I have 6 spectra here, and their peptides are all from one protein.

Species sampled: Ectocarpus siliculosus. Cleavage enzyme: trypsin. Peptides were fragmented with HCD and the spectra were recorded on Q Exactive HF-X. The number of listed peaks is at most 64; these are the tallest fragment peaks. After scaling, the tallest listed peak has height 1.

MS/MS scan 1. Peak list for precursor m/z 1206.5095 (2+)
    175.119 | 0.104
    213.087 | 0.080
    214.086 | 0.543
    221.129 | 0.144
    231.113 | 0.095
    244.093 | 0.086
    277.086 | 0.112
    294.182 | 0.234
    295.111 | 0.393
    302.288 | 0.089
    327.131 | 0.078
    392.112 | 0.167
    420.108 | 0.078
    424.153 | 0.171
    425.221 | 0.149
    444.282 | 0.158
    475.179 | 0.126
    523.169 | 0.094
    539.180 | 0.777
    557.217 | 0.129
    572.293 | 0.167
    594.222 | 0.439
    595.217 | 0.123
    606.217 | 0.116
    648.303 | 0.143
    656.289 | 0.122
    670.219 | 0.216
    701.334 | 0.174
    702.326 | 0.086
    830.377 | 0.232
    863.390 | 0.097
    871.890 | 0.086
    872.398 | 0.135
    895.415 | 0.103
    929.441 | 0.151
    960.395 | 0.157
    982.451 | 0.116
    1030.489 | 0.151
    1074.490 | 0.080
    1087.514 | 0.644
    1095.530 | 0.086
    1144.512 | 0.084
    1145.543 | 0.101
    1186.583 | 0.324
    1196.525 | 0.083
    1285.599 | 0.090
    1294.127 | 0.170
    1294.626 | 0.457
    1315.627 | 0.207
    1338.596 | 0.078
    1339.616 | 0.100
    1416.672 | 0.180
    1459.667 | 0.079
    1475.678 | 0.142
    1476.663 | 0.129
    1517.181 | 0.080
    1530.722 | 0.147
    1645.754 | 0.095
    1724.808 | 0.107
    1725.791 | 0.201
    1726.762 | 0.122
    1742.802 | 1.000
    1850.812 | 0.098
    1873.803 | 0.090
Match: FM[Oxidation]EDMPDNTEVGTVEEFMFK
How sure: 0.99
Identified fragments: internal PD at 213.087, b2-CH4SO at 231.113, internal M[Oxidation]E at 277.086, y2 at 294.182, b2 at 295.111, internal PDN at 327.131, internal M[Oxidation]ED at 392.112, b3 at 424.153, y3 at 425.221, b4 at 539.180, internal PDNTE at 557.217, y4 at 572.293, internal PDNTEV at 656.289, b5 at 670.219, y5 at 701.334, y6 at 830.377, y15-NH3 2+ at 863.390, y15 2+ at 871.890, y15 2+ 13C at 872.398, y7 at 929.441, y8 at 1030.489, y9 at 1087.514, y10 at 1186.583, y11 at 1315.627, y12 at 1416.672, y13 at 1530.722, y14 at 1645.754, y15 at 1742.802

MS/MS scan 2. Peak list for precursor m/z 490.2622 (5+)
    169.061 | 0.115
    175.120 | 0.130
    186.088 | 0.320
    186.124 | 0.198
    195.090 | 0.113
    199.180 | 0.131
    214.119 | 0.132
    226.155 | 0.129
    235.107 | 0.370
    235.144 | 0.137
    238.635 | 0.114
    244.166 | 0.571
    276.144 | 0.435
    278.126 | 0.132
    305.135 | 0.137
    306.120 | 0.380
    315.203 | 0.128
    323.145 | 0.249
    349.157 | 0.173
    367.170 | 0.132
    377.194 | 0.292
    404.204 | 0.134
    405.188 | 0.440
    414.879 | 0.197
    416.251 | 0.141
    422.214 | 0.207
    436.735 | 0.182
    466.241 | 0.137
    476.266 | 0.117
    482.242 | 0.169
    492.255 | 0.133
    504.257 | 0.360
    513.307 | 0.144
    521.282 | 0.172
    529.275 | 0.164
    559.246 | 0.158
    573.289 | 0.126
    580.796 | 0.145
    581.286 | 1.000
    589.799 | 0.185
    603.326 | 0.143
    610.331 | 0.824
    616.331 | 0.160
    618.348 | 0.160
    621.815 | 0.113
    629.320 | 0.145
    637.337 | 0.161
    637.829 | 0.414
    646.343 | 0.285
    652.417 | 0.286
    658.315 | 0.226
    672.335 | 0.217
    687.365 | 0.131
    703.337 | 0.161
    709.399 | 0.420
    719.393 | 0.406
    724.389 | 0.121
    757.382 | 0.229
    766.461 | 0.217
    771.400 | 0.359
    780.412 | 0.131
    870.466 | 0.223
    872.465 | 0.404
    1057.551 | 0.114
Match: QGHVVVATRDDLVGQYVGHTAPK
How sure: 0.99
Identified fragments: b2-NH3 at 169.061, b2 at 186.088, internal GH at 195.090, y2-H2O at 226.155, y2 at 244.166, b3-H2O at 305.135, b3-NH3 at 306.120, y3 at 315.203, b3 at 323.145, internal GHTA at 367.170, b4-H2O at 404.204, b4-NH3 at 405.188, y4 at 416.251, b4 at 422.214, y8 2+ at 436.735, y9-NH3 2+ at 492.255, b5-NH3 at 504.257, b5 at 521.282, y10 2+ at 529.275, b11-H2O 2+ at 580.796, b11-NH3 2+ at 581.286, b11 2+ at 589.799, b6-NH3 at 603.326, y6 at 610.331, b12-H2O 2+ at 637.337, b12-NH3 2+ at 637.829, b12 2+ at 646.343, b13-NH3 2+ at 687.365, y7 at 709.399, b14 2+ at 724.389, y8 at 872.465, y10 at 1057.551

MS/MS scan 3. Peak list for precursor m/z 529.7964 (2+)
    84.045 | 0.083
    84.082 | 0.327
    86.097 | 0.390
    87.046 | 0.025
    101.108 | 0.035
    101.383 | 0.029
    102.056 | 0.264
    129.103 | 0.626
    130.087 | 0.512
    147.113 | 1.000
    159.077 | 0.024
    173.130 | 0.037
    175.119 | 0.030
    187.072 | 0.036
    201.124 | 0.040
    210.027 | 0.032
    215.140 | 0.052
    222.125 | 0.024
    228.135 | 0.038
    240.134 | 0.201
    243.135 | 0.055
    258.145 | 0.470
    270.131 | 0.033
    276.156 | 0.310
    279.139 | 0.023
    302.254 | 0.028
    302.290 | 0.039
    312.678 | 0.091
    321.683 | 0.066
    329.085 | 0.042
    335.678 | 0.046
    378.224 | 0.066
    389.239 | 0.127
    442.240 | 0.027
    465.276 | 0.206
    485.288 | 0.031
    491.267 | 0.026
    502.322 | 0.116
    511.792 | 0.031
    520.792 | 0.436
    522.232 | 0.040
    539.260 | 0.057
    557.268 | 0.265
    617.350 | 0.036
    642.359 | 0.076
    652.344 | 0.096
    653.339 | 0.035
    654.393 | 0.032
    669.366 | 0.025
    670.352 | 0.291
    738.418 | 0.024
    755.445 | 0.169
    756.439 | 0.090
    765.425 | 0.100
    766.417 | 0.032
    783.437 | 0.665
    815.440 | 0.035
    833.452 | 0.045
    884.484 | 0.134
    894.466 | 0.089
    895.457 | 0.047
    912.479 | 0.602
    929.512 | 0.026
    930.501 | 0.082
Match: EGVRDILEK
How sure: 0.99
Identified fragments: E-H2O immonium at 84.045, K-NH3 immonium at 84.082, L/I immonium at 86.097, K immonium at 101.108, a1 at 102.056, y1-H2O at 129.103, y1-NH3 at 130.087, y1 at 147.113, a2 at 159.077, b2 at 187.072, internal LE-CO at 215.140, internal LE at 243.135, a3 at 258.145, b5-H2O 2+ at 270.131, y2 at 276.156, b5 2+ at 279.139, b6 2+ at 335.678, y6-H2O 2+ at 378.224, y3 at 389.239, b4 at 442.240, y8 2+ at 465.276, y4 at 502.322, precursor-H2O 2+ at 520.792, b5-H2O at 539.260, b5 at 557.268, y5 at 617.350, a6 at 642.359, b6-H2O at 652.344, b6 at 670.352, y6-H2O at 755.445, b7-H2O at 765.425, b7-NH3 at 766.417, b7 at 783.437, a8 at 884.484, b8-H2O at 894.466, b8-NH3 at 895.457, b8 at 912.479

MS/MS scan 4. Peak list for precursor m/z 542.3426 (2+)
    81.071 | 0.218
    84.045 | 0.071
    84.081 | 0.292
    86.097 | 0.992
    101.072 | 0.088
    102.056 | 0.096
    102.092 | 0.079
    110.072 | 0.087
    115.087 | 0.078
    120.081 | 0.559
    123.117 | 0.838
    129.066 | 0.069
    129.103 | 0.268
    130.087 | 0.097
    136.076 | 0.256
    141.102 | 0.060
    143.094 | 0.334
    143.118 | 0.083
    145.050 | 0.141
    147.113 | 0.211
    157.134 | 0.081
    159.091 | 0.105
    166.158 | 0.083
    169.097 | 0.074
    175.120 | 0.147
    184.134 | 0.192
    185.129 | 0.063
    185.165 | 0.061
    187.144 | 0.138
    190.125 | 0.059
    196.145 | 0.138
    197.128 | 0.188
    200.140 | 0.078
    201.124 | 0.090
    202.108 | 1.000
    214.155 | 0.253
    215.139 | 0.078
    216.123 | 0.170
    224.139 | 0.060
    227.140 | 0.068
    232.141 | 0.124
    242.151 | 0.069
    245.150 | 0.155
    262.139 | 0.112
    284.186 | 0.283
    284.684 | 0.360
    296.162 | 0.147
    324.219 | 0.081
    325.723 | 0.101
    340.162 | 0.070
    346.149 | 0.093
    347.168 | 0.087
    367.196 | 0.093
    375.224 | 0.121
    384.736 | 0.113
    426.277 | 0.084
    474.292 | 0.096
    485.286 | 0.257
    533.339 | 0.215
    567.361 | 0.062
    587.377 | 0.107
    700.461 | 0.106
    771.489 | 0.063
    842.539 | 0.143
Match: QIAALLVLDK
How sure: 0.99
Identified fragments: Q-NH3 immonium at 84.045, K-NH3 immonium at 84.081, L/I immonium at 86.097, a1 at 101.072, y1-H2O at 129.103, y1-NH3 at 130.087, y1 at 147.113, a2 at 214.155, b2-H2O at 224.139, b2 at 242.151, y2 at 262.139, b3-NH3 at 296.162, b4-NH3 at 367.196, y3 at 375.224, y4 at 474.292, precursor-H2O 2+ at 533.339, y5 at 587.377, y6 at 700.461, y8 at 842.539

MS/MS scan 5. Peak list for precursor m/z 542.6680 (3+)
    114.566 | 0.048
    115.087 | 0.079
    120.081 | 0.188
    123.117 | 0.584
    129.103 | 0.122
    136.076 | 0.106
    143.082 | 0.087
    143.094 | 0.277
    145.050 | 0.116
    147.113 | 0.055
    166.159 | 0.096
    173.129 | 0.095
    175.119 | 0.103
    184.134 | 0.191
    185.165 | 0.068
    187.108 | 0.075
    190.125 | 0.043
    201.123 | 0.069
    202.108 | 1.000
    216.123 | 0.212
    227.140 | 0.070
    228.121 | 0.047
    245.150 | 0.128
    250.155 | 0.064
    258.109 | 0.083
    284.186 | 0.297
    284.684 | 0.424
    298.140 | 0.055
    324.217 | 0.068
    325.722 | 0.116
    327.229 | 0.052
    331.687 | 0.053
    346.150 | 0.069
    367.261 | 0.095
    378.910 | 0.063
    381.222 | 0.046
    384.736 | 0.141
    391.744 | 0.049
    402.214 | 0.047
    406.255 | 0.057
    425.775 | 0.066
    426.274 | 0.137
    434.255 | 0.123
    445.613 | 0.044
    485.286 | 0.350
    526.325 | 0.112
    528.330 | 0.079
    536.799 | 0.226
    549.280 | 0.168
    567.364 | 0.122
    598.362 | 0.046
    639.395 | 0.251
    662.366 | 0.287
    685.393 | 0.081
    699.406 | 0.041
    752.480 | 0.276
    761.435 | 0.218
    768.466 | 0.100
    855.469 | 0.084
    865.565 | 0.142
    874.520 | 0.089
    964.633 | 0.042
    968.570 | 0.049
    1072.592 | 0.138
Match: VRQIAALLVLDKMR
How sure: 0.99
Identified fragments: b2-NH3 2+ at 120.081, y1 at 175.119, b5 2+ at 284.684, y5 2+ at 331.687, y6 2+ at 381.222, y3 at 434.255, y4 at 549.280, b6 at 639.395, y5 at 662.366, b7 at 752.480, y6 at 761.435, b8 at 865.565, y7 at 874.520, b9 at 964.633

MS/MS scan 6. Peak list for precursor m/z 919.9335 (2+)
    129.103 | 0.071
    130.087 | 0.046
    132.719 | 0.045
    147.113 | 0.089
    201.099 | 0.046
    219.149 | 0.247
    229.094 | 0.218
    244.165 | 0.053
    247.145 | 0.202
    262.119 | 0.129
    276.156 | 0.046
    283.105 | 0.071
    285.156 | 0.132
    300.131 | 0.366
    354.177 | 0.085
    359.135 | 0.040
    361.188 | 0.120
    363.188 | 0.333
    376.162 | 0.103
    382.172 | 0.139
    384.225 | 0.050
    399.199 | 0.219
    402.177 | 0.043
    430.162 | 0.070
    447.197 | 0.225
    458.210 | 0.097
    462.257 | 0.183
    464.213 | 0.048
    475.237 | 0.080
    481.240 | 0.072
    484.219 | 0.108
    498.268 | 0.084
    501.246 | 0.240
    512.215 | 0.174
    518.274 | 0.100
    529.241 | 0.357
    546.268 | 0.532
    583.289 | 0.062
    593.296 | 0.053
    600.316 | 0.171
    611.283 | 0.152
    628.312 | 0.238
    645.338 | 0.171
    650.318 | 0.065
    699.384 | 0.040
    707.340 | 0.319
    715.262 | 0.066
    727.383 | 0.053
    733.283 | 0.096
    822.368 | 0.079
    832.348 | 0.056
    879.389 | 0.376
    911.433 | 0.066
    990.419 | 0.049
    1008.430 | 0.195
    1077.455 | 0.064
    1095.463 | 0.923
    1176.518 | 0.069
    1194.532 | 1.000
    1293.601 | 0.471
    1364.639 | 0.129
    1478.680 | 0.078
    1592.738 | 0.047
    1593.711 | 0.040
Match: VFNNAVVSEGDGGMVSEK
How sure: 0.99
Identified fragments: y1-H2O at 129.103, y1-NH3 at 130.087, y1 at 147.113, internal NN-CO at 201.099, a2 at 219.149, internal NN at 229.094, b2 at 247.145, internal FN at 262.119, y2 at 276.156, internal NAV at 285.156, internal NNA at 300.131, b3 at 361.188, y3 at 363.188, internal FNN at 376.162, internal NAVV at 384.225, internal NNAV at 399.199, internal FNNA at 447.197, y4 at 462.257, a5 at 518.274, b5-NH3 at 529.241, b5 at 546.268, y5 at 593.296, b6-NH3 at 628.312, b6 at 645.338, y6 at 650.318, y7 at 707.340, b7-NH3 at 727.383, y8 at 822.368, y9 at 879.389, y10-H2O at 990.419, y10 at 1008.430, y11-H2O at 1077.455, y11 at 1095.463, y12-H2O at 1176.518, y12 at 1194.532, y13 at 1293.601, y14 at 1364.639, y15 at 1478.680, y16 at 1592.738

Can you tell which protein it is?
CbbX protein (cbbX, D8LPQ0).

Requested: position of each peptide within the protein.
FMEDMPDNTEVGTVEEFMFK (110-129), EGVRDILEK (130-138), VRQIAALLVLDKMR (153-166), QIAALLVLDK (155-164), QGHVVVATRDDLVGQYVGHTAPK (209-231), VFNNAVVSEGDGGMVSEK (376-393).

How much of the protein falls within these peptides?
84 out of 424 residues (20%).